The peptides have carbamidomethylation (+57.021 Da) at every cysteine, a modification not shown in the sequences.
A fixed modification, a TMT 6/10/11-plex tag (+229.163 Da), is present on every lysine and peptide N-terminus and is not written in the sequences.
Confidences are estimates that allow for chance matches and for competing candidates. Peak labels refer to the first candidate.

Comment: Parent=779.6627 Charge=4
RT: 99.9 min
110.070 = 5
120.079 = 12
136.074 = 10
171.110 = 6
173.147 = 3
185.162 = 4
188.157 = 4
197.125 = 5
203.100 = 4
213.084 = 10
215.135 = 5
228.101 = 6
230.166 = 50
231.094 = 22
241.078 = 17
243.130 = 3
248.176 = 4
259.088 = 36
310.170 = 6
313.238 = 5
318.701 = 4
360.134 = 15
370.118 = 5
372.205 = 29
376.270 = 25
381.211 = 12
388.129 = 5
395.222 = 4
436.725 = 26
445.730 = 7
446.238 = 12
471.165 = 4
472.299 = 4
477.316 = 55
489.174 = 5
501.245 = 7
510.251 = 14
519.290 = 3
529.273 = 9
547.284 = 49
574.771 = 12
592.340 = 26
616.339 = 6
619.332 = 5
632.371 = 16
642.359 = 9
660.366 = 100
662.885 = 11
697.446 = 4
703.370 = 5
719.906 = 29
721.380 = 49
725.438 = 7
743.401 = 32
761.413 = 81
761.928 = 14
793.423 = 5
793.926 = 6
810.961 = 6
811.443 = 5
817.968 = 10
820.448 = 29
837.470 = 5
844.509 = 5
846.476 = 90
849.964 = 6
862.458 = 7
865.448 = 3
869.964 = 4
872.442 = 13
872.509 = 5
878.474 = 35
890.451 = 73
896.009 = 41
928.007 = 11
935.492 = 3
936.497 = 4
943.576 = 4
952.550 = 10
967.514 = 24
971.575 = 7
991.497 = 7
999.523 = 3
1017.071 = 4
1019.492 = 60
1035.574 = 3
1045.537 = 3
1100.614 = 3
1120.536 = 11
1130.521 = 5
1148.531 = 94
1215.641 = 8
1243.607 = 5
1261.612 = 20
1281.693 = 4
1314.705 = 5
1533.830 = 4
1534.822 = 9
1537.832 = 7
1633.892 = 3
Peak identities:
- y_1, 376.270
- y_2, 477.316
- y_3, 592.340
- y_4, 721.380
- y_5, 820.448
- y_6, 967.514
- y_7^2, 662.885
- y_8^2, 719.906
- y_9^2, 793.423
- y_10^2, 849.964
- y_11^2, 878.474
- y_12^2, 928.007
- b_2, 446.238
- b_3, 547.284
- b_4, 660.366
- b_5, 761.413
- b_6, 890.451
- b_7, 1019.492
- b_8, 1148.531
- b_9, 1261.612
- y_4-H2O, 703.370
- y_10-CH4SO^2, 817.968
- y_11-CH4SO^2, 846.476
- y_11-NH3^2, 869.964
- y_12-CH4SO^2, 896.009
- b_3-H2O, 529.273
- b_4-H2O, 642.359
- b_5-H2O, 743.401
- b_6-H2O, 872.442
- b_8-H2O, 1130.521
- b_9-H2O, 1243.607
- a_3, 519.290
- a_4, 632.371
- a_6, 862.458
- a_7, 991.497
- a_8, 1120.536
- internal GL, 171.110
- internal TI-H2O, 197.125
- internal ET-CO, 203.100
- internal ET-H2O, 213.084
- internal TI, 215.135
- internal ET, 231.094
- internal EE-H2O, 241.078
- internal EL, 243.130
- internal EE, 259.088
- internal TEE, 360.134
- internal EEE-H2O, 370.118
- internal EEE, 388.129
- internal NK, 472.299
- internal TEEE, 489.174
- internal M(+15.99)NK, 619.332
- Imm-F, 120.079
- tag ion, 230.166
- y_9^2 iso1, 793.926
Shortlist:
1. SETITEEELVGLM(+15.99)NKFVEDTK	high
PTMs: oxidation on M13; Chemical formula: C128[13C]12H230N27[15N]3O46S; Intensity explained: 80%; Bonds covered: 19 of 20; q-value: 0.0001; From protein: Carbonyl reductase [NADPH] 1 (Cbr1, P48758); Location: 160-180; Organism: Mus musculus; Observed mass: 3114.622 Da

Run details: The sample is from Mus musculus. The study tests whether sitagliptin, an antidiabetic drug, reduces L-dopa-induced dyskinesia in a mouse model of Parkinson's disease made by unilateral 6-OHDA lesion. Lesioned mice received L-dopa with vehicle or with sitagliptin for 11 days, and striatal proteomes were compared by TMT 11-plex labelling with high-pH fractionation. Proteolysis: trypsin. MS/MS on Orbitrap Exploris 240, fragmentation by HCD.